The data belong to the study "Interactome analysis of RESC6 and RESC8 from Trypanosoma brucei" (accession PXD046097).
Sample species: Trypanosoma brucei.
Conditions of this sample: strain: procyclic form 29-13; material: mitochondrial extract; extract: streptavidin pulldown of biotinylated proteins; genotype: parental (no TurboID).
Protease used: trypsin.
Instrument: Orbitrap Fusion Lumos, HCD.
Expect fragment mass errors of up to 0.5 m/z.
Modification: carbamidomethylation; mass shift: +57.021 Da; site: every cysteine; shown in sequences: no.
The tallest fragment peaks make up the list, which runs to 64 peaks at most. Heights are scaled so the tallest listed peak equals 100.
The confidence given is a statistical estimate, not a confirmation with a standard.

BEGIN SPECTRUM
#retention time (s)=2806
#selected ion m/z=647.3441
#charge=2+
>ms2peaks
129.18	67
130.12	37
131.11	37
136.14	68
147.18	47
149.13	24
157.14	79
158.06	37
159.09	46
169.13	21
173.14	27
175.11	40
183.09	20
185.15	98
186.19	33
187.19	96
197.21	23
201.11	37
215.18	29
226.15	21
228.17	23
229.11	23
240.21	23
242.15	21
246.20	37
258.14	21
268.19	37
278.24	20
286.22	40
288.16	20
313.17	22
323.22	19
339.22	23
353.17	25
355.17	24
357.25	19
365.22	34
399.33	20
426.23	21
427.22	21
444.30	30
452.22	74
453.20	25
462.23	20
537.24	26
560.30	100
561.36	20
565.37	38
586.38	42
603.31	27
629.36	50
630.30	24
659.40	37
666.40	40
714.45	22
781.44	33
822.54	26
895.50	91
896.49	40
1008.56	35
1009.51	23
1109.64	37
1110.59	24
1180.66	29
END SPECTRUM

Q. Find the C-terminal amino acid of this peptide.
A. K, lysine.

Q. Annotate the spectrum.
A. 129.18 = y1-H2O, 147.18 = y1, 157.14 = a2, 185.15 = b2, 258.14 = a3, 268.19 = b3-H2O, 278.24 = y2, 286.22 = b3, 365.22 = y3, 399.33 = b4, 452.22 = y4, 453.20 = y4 13C, 565.37 = y5, 666.40 = y6, 781.44 = y7, 895.50 = y8, 896.49 = y8 13C, 1008.56 = y9, 1009.51 = y9 13C, 1109.64 = y10, 1110.59 = y10 13C, 1180.66 = y11

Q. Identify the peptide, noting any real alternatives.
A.
1. IATLNDTISSMK (confidence 99%)